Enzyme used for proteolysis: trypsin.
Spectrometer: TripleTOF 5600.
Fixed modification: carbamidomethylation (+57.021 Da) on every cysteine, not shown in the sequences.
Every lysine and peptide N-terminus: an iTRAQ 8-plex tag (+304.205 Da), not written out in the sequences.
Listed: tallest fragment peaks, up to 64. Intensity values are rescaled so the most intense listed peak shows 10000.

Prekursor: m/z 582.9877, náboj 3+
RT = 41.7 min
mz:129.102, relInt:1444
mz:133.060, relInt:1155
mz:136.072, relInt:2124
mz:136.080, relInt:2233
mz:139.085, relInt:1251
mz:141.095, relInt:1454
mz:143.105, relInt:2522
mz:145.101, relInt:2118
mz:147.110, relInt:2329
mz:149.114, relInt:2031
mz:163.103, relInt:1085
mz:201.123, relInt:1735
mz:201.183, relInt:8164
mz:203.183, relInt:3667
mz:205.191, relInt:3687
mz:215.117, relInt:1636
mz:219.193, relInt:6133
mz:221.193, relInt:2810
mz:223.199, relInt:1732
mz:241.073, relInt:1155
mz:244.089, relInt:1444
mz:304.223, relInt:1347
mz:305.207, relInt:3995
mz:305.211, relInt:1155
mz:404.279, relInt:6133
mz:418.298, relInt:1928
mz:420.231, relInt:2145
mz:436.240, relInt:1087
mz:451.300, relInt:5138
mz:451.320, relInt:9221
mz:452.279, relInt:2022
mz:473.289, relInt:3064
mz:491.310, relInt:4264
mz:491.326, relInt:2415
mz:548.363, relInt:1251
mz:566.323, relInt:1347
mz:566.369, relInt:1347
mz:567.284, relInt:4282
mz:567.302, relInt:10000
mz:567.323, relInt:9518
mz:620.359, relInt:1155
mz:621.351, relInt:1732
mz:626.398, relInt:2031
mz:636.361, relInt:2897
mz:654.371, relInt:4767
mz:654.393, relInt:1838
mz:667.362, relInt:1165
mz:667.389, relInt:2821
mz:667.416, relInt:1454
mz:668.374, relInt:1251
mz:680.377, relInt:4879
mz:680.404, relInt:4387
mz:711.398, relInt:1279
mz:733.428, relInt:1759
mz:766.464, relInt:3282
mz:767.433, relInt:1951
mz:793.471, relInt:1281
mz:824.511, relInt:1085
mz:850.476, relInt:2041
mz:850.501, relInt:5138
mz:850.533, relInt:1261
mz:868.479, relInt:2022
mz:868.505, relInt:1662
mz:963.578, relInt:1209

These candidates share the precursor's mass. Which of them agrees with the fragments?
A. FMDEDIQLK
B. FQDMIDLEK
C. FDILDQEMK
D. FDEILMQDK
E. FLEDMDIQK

C, FDILDQEMK. Matched b and y fragment ions: 2 for A, 2 for B, 6 for C, 3 for D and 2 for E.

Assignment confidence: 99%
Ion assignments: {"305.211": "whole tag", "420.231": "y4++", "451.320": "y1", "452.279": "b1", "567.302": "b2", "711.398": "y3", "793.471": "b4"}